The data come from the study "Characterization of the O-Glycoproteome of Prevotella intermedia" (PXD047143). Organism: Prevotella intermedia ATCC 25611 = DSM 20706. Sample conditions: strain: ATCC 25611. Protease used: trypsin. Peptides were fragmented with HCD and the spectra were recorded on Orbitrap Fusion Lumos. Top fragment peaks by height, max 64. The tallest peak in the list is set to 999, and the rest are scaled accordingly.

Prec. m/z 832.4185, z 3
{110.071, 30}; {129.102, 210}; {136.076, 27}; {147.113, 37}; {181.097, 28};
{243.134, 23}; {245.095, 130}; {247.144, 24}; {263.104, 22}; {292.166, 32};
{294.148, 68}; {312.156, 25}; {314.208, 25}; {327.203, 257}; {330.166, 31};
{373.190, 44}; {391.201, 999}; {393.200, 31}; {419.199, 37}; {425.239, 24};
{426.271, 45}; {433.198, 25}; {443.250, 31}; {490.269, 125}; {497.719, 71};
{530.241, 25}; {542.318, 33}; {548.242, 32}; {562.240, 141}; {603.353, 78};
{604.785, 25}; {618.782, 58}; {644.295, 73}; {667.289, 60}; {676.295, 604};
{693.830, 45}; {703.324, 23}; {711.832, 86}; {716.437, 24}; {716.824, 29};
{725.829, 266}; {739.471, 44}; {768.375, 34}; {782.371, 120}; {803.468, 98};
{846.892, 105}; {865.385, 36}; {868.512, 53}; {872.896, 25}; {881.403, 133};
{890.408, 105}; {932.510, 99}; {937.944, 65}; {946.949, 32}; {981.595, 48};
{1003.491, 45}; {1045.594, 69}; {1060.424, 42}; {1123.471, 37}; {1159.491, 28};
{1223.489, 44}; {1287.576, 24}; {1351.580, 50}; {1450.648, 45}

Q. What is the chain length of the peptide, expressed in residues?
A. 21 residues in total.

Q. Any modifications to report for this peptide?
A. Yes. To report: oxidation on M5 and oxidation on M20.

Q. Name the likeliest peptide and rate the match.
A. KYSTM[+15.9949]THEELDVLESILVPM[+15.9949]K
Confidence: firm, 99%

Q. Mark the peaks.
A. 391.201 is y3, 676.295 is b11²⁺, 725.829 is b12²⁺, 327.203 is y3-CH4SO, 129.102 is y1-H2O, 562.240 is b9²⁺, 881.403 is b15-H2O²⁺, 245.095 is int(PM[+15.9949]), 490.269 is y4, 782.371 is b13²⁺, 890.408 is b15²⁺, 846.892 is b14²⁺, 932.510 is y8, 803.468 is y7, 603.353 is y5, 497.719 is b8²⁺, 1045.594 is y9, 294.148 is y2, 937.944 is b16-H2O²⁺, 667.289 is b11-H2O²⁺, 618.782 is b10²⁺, 868.512 is y8-CH4SO, 1351.580 is b11, 981.595 is y9-CH4SO, 1450.648 is b12, 426.271 is y4-CH4SO, 1003.491 is b17²⁺, 739.471 is y7-CH4SO, 373.190 is y3-H2O, 1123.471 is b9, 147.113 is y1, 865.385 is b7, 292.166 is b2, 946.949 is b16²⁺, 330.166 is int(LES), 443.250 is int(LESI), 110.071 is immonium H, 716.824 is b12-H2O²⁺, 181.097 is b3-H2O²⁺, 136.076 is immonium Y, 312.156 is int(LES-H2O), 433.198 is b7²⁺, 314.208 is int(SIL), 716.437 is y6, 243.134 is int(EL)

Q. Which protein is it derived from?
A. Crp/Fnr family transcriptional regulator (CLI71_08375, A0A0H5B0K2), residues 17 to 37; it is shared, with other genes numbering 1.

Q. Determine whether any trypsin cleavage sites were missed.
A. 1 found, after K1.